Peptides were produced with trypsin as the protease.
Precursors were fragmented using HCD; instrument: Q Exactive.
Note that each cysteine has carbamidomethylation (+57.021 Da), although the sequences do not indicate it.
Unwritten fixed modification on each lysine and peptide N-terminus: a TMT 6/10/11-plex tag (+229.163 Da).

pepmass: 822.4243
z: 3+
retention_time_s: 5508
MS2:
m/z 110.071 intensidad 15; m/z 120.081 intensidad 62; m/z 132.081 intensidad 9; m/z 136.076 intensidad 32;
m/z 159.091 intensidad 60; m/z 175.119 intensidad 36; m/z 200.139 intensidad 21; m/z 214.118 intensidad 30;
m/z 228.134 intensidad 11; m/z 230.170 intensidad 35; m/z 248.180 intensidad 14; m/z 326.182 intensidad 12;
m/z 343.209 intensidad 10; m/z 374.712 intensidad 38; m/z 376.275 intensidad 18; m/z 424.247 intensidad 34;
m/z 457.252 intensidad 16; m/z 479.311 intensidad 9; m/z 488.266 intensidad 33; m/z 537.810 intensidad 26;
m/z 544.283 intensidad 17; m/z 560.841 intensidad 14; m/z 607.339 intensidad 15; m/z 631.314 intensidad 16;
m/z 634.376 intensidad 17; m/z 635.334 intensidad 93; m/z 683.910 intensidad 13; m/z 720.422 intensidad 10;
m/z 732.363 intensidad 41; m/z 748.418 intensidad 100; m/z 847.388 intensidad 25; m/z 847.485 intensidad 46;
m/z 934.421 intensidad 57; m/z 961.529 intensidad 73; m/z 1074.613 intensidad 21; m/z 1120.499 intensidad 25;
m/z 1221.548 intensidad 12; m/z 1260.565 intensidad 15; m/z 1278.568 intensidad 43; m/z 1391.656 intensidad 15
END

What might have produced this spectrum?
  SGNFLVNLLGTWSDTSSGGPAR | confident, 99%

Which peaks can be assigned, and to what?
748.418: b5+; 635.334: b4+; 961.529: b7+; 120.081: Imm-F; 159.091: Imm-W; 934.421: y10+; 847.485: b6+; 1278.568: y13+; 732.363: y8+; 175.119: y1+; 230.170: cleaved tag; 488.266: b3+; 214.118: int VN; 1120.499: y11+; 847.388: y9+; 200.139: int NL-CO; 1074.613: b8+; 544.283: y6+; 631.314: y7+; 457.252: y5+; 1260.565: y13-H2O+; 607.339: a4+; 1391.656: y14+; 1221.548: y12+; 326.182: y3-NH3+; 228.134: int NL; 720.422: a5+; 343.209: y3+

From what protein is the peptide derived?
Protein transport protein SEC61 subunit alpha (SEC61A1, I3KS60), residues 324 to 345.

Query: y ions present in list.
y1, y3, y5, y6, y7, y8, y9, y10, y11, y12, y13 and y14.